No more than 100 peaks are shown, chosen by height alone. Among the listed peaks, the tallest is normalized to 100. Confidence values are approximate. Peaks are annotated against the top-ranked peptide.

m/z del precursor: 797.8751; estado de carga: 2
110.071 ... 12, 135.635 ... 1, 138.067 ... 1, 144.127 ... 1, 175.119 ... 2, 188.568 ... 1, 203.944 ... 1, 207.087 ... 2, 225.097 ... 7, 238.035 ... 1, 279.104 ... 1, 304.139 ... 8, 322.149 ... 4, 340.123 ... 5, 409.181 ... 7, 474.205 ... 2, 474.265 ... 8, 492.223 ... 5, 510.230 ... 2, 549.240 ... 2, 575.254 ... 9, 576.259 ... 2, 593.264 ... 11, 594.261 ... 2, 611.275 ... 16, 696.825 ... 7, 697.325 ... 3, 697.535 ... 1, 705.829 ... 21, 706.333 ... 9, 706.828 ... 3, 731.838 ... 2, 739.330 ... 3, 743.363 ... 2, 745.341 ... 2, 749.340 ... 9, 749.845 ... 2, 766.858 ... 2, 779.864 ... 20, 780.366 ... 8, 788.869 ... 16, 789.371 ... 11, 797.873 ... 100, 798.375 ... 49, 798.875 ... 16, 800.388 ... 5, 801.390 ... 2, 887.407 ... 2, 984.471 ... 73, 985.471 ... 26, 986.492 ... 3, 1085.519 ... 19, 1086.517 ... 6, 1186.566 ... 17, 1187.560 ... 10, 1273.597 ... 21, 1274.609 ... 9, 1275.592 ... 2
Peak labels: H immonium at 110.07; y1 at 175.12; internal-SH-H2O at 207.09; internal-SH at 225.10; b3-H2O at 304.14; b3 at 322.15; b4 at 409.18; y4 at 474.27; b5-H2O at 492.22; b5 at 510.23; b6-H2O at 593.26; b6 at 611.28; y14-H2O++ at 696.83; y14-H2O++ iso1 at 697.33; y14++ at 705.83; y14++ iso1 at 706.33; y7 at 743.36; y15++ at 749.34; y15++ iso1 at 749.85; parent-H2O++ at 788.87; parent-H2O++ iso1 at 789.37; parent++ at 797.87; parent++ iso1 at 798.38; parent++ iso2 at 798.88; y8 at 800.39; y8 iso1 at 801.39; y9 at 887.41; y10 at 984.47; y10 iso1 at 985.47; y11 at 1085.52; y11 iso1 at 1086.52; y12 at 1186.57; y12 iso1 at 1187.56; y13 at 1273.60; y13 iso1 at 1274.61
Proposed peptide: PSHSTTPSGPGDEVAR, 99%
PTMs: none
Elemental formula: C65H103N21O26
Monoisotopic mass: 1593.7383 Da
Bonds covered: 11 of 15
Protein match: Arfaptin-2 (ARFIP2, P53365)
Location: 71-86
Species: Homo sapiens
Order not shown by the fragments: P10-D12, E13-A15

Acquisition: Sample origin: Homo sapiens. The peptide ions were fragmented by HCD.